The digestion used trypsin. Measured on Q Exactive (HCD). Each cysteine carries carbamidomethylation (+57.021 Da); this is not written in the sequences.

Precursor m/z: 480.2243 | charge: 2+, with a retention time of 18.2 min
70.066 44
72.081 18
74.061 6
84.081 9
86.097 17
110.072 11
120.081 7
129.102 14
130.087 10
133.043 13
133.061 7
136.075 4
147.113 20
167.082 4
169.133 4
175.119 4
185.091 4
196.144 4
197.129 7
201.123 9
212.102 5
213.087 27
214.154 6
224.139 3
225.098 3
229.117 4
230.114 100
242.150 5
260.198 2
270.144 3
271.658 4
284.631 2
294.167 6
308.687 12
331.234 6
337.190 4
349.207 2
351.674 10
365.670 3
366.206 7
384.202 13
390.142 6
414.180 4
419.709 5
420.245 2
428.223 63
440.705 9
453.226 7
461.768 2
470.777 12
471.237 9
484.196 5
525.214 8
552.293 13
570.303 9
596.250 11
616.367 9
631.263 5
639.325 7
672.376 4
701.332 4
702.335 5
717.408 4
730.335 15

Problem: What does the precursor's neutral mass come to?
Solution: 958.434 Da, which is the difference m/z − 1.00728 multiplied by 2.

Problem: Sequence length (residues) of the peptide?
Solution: 8 residues long.

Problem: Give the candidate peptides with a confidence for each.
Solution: {"VFHSVCPN": "very strong, 98%"}

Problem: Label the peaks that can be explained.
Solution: 133.061 = y1 +N, 230.114 = y2 +P, 390.142 = y3 +C, 384.202 = b3 +VFH, 471.237 = b4 +S, 570.303 = b5 +V, 730.335 = b6 +C, 365.670 = b6 2+, 212.102 = y2-H2O, 213.087 = y2-NH3, 453.226 = b4-H2O, 552.293 = b5-H2O, 702.335 = a6, 225.098 = internal-HS, 484.196 = internal-HSVC, 70.066 = immonium P, 72.081 = immonium V, 110.072 = immonium H, 120.081 = immonium F, 133.043 = immonium C(cam)